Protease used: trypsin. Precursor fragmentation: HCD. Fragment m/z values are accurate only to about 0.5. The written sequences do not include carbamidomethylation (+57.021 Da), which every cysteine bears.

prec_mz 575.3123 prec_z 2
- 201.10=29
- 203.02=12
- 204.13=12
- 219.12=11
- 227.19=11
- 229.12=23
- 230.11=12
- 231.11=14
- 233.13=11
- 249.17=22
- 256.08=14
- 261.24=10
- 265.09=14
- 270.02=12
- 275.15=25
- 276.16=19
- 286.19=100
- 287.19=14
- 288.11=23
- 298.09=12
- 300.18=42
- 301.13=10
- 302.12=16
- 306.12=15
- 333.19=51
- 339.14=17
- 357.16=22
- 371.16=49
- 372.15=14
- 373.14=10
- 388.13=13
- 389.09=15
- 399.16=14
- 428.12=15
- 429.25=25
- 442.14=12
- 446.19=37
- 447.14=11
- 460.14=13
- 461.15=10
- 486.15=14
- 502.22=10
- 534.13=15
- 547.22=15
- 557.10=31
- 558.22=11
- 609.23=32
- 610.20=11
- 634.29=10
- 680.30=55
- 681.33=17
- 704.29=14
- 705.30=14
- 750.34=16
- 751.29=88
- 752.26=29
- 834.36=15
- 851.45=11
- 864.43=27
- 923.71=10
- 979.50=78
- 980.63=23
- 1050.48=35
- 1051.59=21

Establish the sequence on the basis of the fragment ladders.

The neutral mass calculated from the precursor m/z 575.3123 and charge 2+ is 1148.610 Da.

The y ladder begins at 19.018 (water plus a proton) and is read from the C-terminus:
y(n) 333.19: +314.17 = a gap (could be K/Q + W, in either order)
y(n) 446.19: +113.00 = L/I
y(n) 609.23: +163.04 = Y
y(n) 680.30: +71.07 = A
y(n) 751.29: +70.99 = A
y(n) 864.43: +113.14 = L/I
y(n) 979.50: +115.07 = D
y(n) 1050.48: +70.98 = A
Final y -> MH+: 99.14 = V

The b-ion series, read from the N-terminus, with a start of 1.007 (one proton):
b(n) 286.19: +285.18 = a gap (could be E + R, or V + W, in either order)
b(n) 399.16: +112.97 = L/I
b(n) 704.29: +305.13 = residues left unassigned

What the steps support is VADLAAYL[314.17 Da]; they leave the rest open. I and L are not distinguished.

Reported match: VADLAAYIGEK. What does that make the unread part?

- GEK: calculated 314.159, observed 314.17
Total: 1148.608 Da calculated, 1148.610 Da from the precursor.

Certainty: 99%
Peak annotations:
ion	m/z
b3	286.19
y7	751.29
y9	979.50
y6	680.30
y3	333.19
a4	371.16
y4	446.19
y10	1050.48
y5	609.23
y7+i	752.26
y8	864.43
y9+i	980.63
y10+i	1051.59
y6+i	681.33
b4	399.16
b7	704.29
y5+i	610.20
y4+i	447.14